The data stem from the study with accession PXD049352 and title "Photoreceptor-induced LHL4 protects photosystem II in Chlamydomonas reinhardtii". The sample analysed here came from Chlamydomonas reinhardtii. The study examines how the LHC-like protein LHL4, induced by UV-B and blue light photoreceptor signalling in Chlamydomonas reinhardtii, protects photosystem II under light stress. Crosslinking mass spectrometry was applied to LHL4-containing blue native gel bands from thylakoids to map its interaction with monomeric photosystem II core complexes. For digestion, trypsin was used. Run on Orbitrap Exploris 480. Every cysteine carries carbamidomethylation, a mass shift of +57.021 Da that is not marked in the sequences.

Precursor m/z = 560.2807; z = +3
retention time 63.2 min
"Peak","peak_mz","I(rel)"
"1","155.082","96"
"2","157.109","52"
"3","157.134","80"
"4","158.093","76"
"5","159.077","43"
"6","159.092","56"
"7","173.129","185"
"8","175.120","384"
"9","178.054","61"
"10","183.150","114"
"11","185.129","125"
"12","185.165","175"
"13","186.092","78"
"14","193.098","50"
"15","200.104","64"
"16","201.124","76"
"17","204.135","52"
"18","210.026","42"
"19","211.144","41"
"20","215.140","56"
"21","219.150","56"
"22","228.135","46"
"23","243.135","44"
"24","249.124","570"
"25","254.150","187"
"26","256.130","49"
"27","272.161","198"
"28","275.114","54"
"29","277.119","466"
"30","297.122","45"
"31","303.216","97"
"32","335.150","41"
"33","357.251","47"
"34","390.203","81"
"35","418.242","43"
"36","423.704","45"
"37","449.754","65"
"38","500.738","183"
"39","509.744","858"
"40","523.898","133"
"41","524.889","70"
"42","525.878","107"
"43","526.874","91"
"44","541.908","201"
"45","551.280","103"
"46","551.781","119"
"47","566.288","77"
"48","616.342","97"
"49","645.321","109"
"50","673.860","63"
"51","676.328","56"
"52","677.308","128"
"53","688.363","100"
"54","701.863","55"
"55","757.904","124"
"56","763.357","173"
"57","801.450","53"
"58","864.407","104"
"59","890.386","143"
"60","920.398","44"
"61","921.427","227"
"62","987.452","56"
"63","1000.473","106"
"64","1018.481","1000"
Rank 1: FELASLPGTSEEDRK
Match confidence: confident, 99%
Modifications: none | Formula: C72H115N19O27 | Error: -0.4 ppm | Explained intensity: 64% | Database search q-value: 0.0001 | Protein: NADH:ubiquinone reductase (non-electrogenic) (CHLRE_05g232200v5, A0A2K3DS00) | Organism: Chlamydomonas reinhardtii | Observed mass: 1677.820 Da | Order not shown by the fragments: F1-E2, A4-S5, R14-K15
Explained peaks: 303.216 [y2] | 418.242 [y3] | 676.328 [y5] | 763.357 [y6] | 864.407 [y7] | 921.427 [y8] | 1018.481 [y9] | 509.744 [y9++] | 566.288 [y10++] | 645.321 [y12++] | 701.863 [y13++] | 277.119 [b2] | 390.203 [b3] | 423.704 [y7-H2O++] | 1000.473 [y9-H2O] | 500.738 [y9-H2O++] | 249.124 [a2] | 155.082 [internal PG] | 157.134 [internal LA-CO] | 159.077 [internal AS] | 173.129 [internal SL-CO] | 183.150 [internal LP-CO] | 185.129 [internal LA] | 201.124 [internal SL] | 211.144 [internal LP] | 215.140 [internal EL-CO] | 243.135 [internal EL] | 254.150 [internal LAS-H2O] | 256.130 [internal PGT] | 272.161 [internal LAS]